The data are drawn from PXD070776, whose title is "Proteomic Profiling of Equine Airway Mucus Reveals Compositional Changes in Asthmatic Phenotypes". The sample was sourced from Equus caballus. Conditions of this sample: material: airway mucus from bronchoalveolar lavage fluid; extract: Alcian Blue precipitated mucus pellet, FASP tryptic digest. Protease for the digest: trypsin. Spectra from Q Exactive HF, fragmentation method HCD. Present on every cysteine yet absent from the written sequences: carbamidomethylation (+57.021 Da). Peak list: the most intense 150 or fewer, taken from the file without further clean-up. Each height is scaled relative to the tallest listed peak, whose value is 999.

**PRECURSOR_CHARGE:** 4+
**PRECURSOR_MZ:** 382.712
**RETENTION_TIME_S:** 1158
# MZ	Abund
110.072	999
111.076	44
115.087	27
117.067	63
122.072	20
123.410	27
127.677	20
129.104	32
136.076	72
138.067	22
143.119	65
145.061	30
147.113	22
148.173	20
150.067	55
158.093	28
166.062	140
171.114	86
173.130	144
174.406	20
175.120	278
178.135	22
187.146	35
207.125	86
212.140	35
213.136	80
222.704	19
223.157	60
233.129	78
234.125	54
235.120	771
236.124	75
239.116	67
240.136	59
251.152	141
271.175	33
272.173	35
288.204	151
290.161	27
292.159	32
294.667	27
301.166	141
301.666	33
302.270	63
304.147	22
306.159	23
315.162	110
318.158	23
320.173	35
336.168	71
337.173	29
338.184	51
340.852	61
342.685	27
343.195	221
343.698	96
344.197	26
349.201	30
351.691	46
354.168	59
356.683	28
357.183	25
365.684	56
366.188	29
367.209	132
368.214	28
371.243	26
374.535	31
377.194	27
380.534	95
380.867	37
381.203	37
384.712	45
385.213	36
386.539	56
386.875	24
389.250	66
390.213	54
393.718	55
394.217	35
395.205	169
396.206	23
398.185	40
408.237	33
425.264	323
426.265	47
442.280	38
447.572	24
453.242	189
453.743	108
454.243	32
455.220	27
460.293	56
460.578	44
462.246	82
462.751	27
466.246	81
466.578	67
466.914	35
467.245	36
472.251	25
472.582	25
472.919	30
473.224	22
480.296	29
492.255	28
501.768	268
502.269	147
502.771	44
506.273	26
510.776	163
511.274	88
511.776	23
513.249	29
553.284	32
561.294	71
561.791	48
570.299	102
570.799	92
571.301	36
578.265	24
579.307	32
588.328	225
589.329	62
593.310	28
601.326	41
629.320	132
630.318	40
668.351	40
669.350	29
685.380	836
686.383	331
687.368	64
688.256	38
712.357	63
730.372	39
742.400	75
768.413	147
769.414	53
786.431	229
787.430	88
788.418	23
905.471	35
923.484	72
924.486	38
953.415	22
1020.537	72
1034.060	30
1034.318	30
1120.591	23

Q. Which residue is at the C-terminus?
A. It is arginine (R).

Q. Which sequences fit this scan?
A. LGSLHPHTPYHIR, probability 0.99

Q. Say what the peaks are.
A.
110.072  imm. H
111.076  imm. H 13C
117.067  int GS-CO
136.076  imm. Y
143.119  a2
145.061  int GS
158.093  y1-NH3
171.114  b2
175.120  y1
207.125  int HP-CO
213.136  y3++
223.157  int LH-CO
235.120  int HP
236.124  int HP 13C
239.116  int HT
240.136  b3-H2O
251.152  int LH
271.175  y2-NH3
288.204  y2
294.667  y4++
318.158  int PHT-H2O
320.173  int SLH-H2O
336.168  int PHT
337.173  int PHT 13C
338.184  int SLH
340.852  y8+++
343.195  y5++
343.698  y5++ 13C
344.197  y5++ 13C2
384.712  y6-H2O++
385.213  y6-H2O++ 13C
386.539  y9+++
386.875  y9+++ 13C
393.718  y6++
394.217  y6++ 13C
395.205  int GSLH
396.206  int GSLH 13C
398.185  int PYH
408.237  y3-NH3
425.264  y3
426.265  y3 13C
453.242  y11+++
462.246  y7++
462.751  y7++ 13C
472.251  y12+++
472.582  y12+++ 13C
472.919  y12+++ 13C2
501.768  y8-H2O++
502.269  y8-H2O++ 13C
502.771  y8-H2O++ 13C2
510.776  y8++
511.274  y8++ 13C
511.776  y8++ 13C2
570.299  y9-H2O++
570.799  y9-H2O++ 13C
571.301  y9-H2O++ 13C2
579.307  y9++
588.328  y4
589.329  y4 13C
668.351  y5-NH3
669.350  y5-NH3 13C
685.380  y5
686.383  y5 13C
742.400  b7
768.413  y6-H2O
769.414  y6-H2O 13C
786.431  y6
787.430  y6 13C
905.471  y7-H2O
923.484  y7
924.486  y7 13C
1020.537  y8

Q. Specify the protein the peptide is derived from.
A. Tyrosine-protein kinase receptor UFO (AXL, F6VEV4), residues 289 to 301.

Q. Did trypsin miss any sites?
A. No missed cleavages.

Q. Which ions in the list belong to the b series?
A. b2 and b7.